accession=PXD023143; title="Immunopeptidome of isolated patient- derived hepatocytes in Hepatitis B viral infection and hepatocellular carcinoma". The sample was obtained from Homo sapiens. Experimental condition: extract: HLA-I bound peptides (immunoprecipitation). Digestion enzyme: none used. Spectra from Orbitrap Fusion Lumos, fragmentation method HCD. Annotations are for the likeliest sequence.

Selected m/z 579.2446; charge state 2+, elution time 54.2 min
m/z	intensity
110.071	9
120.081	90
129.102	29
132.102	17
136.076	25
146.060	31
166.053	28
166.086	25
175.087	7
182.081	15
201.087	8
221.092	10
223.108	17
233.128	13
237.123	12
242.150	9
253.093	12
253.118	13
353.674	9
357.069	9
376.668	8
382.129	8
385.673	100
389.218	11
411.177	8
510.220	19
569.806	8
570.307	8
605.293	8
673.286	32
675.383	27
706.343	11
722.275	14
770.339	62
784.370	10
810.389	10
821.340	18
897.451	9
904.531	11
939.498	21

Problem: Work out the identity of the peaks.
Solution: 166.053: y1, 382.129: y3, 510.220: y4, 673.286: y5, 770.339: y6, 385.673: y6^2, 706.343: y6-CH4SO, 353.674: y6-CH4SO^2, 376.668: y6-H2O^2, 389.218: internal PYK, 605.293: internal PYKSE, 120.081: immonium F, 136.076: immonium Y

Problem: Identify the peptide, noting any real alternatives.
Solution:
1) [Gln->pyro-Glu]-QEFPYKSEM[Oxidation] 0.99